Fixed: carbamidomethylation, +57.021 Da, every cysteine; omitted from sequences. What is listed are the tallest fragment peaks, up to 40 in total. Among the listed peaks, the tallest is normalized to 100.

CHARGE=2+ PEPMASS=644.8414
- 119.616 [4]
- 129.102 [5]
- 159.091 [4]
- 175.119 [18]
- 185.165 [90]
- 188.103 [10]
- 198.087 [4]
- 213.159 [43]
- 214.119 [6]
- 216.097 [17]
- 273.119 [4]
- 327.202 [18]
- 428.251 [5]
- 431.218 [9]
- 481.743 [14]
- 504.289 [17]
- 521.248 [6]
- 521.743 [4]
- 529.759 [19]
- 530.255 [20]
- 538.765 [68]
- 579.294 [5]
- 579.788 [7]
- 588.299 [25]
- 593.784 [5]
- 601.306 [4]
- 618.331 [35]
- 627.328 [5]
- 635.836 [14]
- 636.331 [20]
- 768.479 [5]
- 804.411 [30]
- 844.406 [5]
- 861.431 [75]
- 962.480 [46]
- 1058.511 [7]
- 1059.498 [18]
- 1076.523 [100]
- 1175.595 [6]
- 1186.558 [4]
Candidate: LVNTGWNGSGKR
Assignment confidence: very high
Lower-ranked matches: none in contention
Chemical formula: C55H89N19O17
Calculated mass: 1287.6684 Da
Cleavages seen: 8 of 11
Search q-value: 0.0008
Neutral mass: 1287.668 Da
Cleavage: one end was not made by the enzyme
Residues the ladder does not order: G8-K11
Peaks accounted for:
- 119.616 [4] "unassigned"
- 129.102 [5] "unassigned"
- 159.091 [4] "Imm-W"
- 175.119 [18] "y1+"
- 185.165 [90] "a2+"
- 188.103 [10] "int. NT-CO"
- 198.087 [4] "int. NT-H2O"
- 213.159 [43] "b2+"
- 214.119 [6] "int. VN"
- 216.097 [17] "int. NT"
- 273.119 [4] "int. NTG"
- 327.202 [18] "b3+"
- 428.251 [5] "b4+"
- 431.218 [9] "y8++"
- 481.743 [14] "y9++"
- 504.289 [17] "y5+"
- 521.248 [6] "unassigned"
- 521.743 [4] "unassigned"
- 529.759 [19] "y10-H2O++"
- 530.255 [20] "y10-NH3++"
- 538.765 [68] "y10++"
- 579.294 [5] "y11-H2O++"
- 579.788 [7] "y11-NH3++"
- 588.299 [25] "y11++"
- 593.784 [5] "unassigned"
- 601.306 [4] "y6-NH3+"
- 618.331 [35] "y6+"
- 627.328 [5] "unassigned"
- 635.836 [14] "precursor-H2O++"
- 636.331 [20] "precursor-NH3++"
- 768.479 [5] "unassigned"
- 804.411 [30] "y7+"
- 844.406 [5] "y8-NH3+"
- 861.431 [75] "y8+"
- 962.480 [46] "y9+"
- 1058.511 [7] "y10-H2O+"
- 1059.498 [18] "y10-NH3+"
- 1076.523 [100] "y10+"
- 1175.595 [6] "y11+"
- 1186.558 [4] "unassigned"

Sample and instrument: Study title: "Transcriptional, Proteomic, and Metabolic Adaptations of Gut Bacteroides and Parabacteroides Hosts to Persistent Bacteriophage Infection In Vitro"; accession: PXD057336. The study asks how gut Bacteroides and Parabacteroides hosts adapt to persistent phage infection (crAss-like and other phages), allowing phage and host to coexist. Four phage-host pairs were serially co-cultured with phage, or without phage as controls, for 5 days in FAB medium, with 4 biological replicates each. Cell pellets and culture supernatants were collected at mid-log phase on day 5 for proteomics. For digestion, trypsin was used. Setup: Orbitrap Exploris 480, HCD.